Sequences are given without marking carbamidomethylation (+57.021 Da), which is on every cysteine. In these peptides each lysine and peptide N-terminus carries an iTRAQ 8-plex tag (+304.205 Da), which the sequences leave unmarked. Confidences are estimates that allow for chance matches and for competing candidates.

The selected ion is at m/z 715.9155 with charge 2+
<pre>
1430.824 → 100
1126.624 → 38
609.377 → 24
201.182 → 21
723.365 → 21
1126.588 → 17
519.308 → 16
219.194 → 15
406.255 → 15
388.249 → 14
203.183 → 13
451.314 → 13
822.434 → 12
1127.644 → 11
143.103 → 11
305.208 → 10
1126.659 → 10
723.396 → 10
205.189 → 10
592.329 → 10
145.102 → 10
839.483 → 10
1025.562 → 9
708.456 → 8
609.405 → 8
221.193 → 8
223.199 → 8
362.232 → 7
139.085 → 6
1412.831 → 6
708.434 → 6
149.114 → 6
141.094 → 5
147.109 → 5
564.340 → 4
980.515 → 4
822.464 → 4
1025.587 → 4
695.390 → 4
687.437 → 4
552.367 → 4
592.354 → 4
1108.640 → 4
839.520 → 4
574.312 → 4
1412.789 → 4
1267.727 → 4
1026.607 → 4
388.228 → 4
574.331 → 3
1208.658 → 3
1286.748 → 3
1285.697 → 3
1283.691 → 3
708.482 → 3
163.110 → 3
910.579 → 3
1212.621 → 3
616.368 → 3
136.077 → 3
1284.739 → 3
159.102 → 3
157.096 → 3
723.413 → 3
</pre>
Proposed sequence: TWMVGTK - 99%
Mods: only the fixed ones
Monoisotopic mass: 1429.8213 Da
Precursor mass error: -3.4 ppm
Backbone bonds with an ion: 6 of 6
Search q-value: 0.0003
From protein: EH domain containing 2 (EHD2, A0ABI8ACV1)
Residues: 474-480
Interpreted peaks: 609.377 is y3 | 723.365 is b3 | 406.255 is b1 | 451.314 is y1 | 822.434 is b4 | 305.208 is tag ion | 592.329 is b2 | 839.483 is y5 | 708.456 is y4 | 564.340 is a2 | 980.515 is b6 | 822.464 is y5-17 | 1025.587 is y6 | 695.390 is a3 | 552.367 is y2 | 592.354 is y3-17 | 574.331 is b2-18

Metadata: The biological source of the sample is Felis catus. Protease: trypsin. Spectra were acquired on TripleTOF 5600.